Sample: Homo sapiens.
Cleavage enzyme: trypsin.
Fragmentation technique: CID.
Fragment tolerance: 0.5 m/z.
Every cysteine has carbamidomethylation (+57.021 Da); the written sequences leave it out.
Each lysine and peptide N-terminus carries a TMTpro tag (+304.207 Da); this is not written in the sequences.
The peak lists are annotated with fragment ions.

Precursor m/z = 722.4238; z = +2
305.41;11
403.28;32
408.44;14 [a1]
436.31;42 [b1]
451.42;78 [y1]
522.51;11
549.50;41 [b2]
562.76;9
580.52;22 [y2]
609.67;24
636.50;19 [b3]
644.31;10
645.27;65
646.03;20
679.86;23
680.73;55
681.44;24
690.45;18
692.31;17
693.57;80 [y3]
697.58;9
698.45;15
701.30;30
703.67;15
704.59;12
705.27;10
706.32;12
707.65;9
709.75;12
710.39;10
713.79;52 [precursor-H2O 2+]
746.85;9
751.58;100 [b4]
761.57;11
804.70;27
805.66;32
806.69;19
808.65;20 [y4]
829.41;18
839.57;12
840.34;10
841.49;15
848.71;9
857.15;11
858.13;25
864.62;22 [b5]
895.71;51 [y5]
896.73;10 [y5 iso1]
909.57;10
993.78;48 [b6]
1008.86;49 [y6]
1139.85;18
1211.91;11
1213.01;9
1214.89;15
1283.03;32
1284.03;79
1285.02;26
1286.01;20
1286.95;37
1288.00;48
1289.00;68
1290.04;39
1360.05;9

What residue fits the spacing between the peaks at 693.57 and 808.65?
Measured gap 115.08 versus residue mass 115.03: a match to aspartate (D).

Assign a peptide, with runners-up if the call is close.
* MISDIEK (confidence 0.99)